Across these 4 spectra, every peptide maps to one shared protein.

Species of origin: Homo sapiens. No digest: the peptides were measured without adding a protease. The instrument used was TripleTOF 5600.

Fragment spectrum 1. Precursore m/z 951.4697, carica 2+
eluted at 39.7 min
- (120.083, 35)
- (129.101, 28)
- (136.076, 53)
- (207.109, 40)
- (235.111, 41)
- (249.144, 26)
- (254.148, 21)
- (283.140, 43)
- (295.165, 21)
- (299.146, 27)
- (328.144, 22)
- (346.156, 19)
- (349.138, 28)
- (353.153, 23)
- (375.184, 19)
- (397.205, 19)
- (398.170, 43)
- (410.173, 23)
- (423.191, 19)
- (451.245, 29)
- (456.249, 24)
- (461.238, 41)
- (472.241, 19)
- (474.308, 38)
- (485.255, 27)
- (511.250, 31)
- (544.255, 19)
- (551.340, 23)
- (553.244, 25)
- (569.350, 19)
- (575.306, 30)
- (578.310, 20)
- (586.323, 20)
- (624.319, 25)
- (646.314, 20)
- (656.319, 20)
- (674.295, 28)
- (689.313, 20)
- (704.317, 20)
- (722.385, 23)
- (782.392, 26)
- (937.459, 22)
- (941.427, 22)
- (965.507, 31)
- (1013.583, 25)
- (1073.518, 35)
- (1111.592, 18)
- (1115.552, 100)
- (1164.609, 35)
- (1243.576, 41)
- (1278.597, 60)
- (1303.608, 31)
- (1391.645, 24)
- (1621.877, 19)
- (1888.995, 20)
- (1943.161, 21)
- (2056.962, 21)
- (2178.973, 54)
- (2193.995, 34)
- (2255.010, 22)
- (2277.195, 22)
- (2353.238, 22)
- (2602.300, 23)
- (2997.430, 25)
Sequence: SFYLLYYTEFTPTEK
Match confidence: 99%
Fragment ions:
120.083 → imm. F
129.101 → y1-H2O
136.076 → imm. Y
207.109 → a2
235.111 → b2
398.170 → b3
456.249 → y4-H2O
511.250 → b4
575.306 → y5
624.319 → b5
722.385 → y6
1115.552 → y9
1278.597 → y10
1391.645 → y11

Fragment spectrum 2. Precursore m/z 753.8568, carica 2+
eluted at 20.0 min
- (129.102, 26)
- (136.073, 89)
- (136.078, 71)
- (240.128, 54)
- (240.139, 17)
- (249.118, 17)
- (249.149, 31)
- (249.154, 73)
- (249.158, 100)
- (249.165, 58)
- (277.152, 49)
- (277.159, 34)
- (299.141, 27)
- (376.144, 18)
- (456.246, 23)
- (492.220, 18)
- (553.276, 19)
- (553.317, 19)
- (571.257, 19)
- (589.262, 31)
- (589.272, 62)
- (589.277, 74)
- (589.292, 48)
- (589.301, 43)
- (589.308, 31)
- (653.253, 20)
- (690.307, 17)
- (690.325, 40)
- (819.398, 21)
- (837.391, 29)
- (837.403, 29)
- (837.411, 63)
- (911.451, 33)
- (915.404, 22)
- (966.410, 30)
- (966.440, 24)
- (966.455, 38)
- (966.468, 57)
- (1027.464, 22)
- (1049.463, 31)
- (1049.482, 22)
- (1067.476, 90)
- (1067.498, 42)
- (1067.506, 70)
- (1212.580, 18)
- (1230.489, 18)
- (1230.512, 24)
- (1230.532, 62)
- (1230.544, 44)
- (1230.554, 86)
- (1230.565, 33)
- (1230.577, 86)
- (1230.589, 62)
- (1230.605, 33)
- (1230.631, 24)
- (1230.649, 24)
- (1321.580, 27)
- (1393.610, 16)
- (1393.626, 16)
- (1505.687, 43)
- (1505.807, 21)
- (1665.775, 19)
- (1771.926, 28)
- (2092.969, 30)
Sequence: LYYTEFTPTEKD
Match confidence: 99%
Fragment ions:
136.078 → imm. Y
249.158 → a2
277.152 → b2
456.246 → internal-PTEK
492.220 → y4
571.257 → y5-H2O
589.277 → y5
690.325 → y6
819.398 → y7-H2O
837.403 → y7
966.440 → y8
1049.482 → y9-H2O
1067.498 → y9
1230.554 → y10
1393.610 → y11

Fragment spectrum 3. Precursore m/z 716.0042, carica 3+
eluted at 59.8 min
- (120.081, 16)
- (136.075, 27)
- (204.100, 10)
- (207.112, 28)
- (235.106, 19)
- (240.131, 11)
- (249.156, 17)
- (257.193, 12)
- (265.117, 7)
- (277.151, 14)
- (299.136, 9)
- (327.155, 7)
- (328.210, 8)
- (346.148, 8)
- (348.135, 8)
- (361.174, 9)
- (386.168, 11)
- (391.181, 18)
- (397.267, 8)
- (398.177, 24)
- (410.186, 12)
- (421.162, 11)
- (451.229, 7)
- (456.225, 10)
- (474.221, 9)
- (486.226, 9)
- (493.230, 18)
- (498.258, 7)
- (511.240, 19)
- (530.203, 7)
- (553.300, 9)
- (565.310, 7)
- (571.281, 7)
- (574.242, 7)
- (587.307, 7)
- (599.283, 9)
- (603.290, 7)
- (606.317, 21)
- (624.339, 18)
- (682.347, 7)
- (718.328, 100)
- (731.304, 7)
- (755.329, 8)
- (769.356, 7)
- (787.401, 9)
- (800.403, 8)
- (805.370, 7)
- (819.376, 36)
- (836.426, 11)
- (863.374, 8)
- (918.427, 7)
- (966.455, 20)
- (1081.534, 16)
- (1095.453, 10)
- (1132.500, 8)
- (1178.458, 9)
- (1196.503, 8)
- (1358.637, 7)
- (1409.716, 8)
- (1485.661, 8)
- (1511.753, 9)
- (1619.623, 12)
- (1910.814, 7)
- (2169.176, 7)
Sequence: SFYLLYYTEFTPTEKDE
Match confidence: 99%
Fragment ions:
120.081 → imm. F
136.075 → imm. Y
207.112 → a2
235.106 → b2
249.156 → internal-YL-CO
265.117 → internal-YT
277.151 → internal-YL
391.181 → y3
398.177 → b3
410.186 → y7^2
474.221 → internal-TEKD
493.230 → b4-H2O
511.240 → b4
553.300 → internal-YLLY
606.317 → b5-H2O
624.339 → b5
718.328 → y6
787.401 → b6
819.376 → y7
966.455 → y8
1095.453 → y9
1196.503 → y10

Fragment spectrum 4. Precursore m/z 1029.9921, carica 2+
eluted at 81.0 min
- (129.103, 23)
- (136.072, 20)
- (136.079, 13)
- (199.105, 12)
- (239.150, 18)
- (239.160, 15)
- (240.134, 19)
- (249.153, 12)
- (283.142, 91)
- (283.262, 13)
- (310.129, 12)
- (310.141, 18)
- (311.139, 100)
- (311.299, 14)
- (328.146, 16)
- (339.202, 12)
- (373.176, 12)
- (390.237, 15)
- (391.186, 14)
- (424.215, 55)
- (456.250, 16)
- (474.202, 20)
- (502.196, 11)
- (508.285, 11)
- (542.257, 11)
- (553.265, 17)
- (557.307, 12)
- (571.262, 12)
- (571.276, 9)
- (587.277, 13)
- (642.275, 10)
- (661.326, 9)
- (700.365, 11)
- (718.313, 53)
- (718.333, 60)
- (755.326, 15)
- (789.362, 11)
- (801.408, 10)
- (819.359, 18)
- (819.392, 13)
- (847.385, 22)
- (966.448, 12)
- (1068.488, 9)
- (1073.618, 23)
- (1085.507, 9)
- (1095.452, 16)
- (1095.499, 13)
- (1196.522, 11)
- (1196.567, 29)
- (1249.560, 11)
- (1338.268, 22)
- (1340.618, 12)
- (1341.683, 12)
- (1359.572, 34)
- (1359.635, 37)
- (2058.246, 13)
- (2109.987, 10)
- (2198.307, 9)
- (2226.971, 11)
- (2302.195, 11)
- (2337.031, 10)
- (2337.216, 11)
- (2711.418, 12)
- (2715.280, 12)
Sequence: FYLLYYTEFTPTEKDE
Match confidence: 99%
Fragment ions:
283.142 → a2
310.141 → internal-PTE-H2O
311.139 → b2
328.146 → internal-PTE
373.176 → y3-H2O
390.237 → internal-YLL
391.186 → y3
424.215 → b3
456.250 → internal-PTEK
502.196 → y4-H2O
571.276 → internal-PTEKD
700.365 → b5
718.333 → y6
819.359 → y7
966.448 → y8
1095.499 → y9
1196.522 → y10
1341.683 → b10
1359.572 → y11

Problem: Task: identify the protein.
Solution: Beta-2-microglobulin (B2M, P61769).

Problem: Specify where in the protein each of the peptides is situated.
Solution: SFYLLYYTEFTPTEK (81-95), SFYLLYYTEFTPTEKDE (81-97), FYLLYYTEFTPTEKDE (82-97), LYYTEFTPTEKD (85-96).

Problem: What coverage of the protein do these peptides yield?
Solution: Coverage: 17 of 119 residues, 14%.